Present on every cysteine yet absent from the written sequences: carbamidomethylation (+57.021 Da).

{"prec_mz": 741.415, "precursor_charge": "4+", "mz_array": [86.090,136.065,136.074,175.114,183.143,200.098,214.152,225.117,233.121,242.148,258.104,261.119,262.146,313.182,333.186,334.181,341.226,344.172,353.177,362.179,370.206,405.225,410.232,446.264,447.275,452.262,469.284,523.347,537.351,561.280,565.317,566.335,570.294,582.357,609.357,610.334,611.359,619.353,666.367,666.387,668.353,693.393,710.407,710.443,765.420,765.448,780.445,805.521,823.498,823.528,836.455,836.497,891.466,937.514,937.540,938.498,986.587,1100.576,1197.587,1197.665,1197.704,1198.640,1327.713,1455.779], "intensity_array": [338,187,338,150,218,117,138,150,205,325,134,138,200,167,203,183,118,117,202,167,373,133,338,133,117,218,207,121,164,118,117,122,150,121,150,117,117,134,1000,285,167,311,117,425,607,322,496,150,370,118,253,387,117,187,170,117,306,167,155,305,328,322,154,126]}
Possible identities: {"QLQVLAGIYPIAQIQEPYTAVGYLASR": "99%"}
Theoretical neutral mass: 2961.5964 Da
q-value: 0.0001
Protein: Guanine nucleotide-binding protein-like 1 (GNL1, P36915)
Protein positions: 424-450
Taxon: Homo sapiens
Neutral mass: 2961.631 Da
Residues whose order the peaks leave open: Q1-L2, A6-G7, Y9-P17, G22-Y23, S26-R27
Annotated peaks:
  136.074 Y immonium
  214.152 a2
  242.148 b2
  262.146 y2
  333.186 y3
  353.177 b3-NH3
  370.206 b3
  446.264 y4
  469.284 b4
  582.357 b5
  666.367 y6
  693.393 b7-NH3
  710.407 b7
  765.420 y7
  823.498 b8
  836.455 y8
  937.514 y9
  1100.576 y10

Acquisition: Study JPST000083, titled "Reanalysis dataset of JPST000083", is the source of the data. The biological source of the sample is Homo sapiens. Conditions of this sample: strain: 414C2 induced pluripotent stem cell line; material: cells. The sample was digested using trypsin. Which instrument? TripleTOF 5600.